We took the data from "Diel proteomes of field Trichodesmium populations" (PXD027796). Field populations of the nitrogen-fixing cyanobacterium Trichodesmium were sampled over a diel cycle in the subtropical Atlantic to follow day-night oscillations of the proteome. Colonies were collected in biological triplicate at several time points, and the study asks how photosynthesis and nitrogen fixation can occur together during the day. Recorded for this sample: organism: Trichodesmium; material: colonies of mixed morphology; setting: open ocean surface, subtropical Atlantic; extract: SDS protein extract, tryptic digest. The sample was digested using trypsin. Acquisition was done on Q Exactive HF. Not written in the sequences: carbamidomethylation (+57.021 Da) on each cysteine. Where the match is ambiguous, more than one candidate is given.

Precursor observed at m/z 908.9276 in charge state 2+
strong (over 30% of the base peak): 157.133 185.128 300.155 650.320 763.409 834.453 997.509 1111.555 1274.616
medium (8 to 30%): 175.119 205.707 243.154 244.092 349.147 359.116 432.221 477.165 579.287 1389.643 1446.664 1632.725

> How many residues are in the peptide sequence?
16 residues.

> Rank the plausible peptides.
AIDAGDYNYAIAFQER
Confidence in the match: almost certain
Runners-up: none close

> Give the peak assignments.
{"175.119": "y1", "432.221": "y3", "579.287": "y4", "650.320": "y5", "763.409": "y6", "834.453": "y7", "997.509": "y8", "1111.555": "y9", "1274.616": "y10", "1389.643": "y11", "1446.664": "y12", "1632.725": "y14", "185.128": "b2", "300.155": "b3", "157.133": "a2", "244.092": "int(DAG)", "359.116": "int(DAGD)"}

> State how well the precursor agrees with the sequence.
The calculated value is m/z 908.9287, and the resulting error is -1.2 ppm.

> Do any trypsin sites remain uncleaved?
No, none.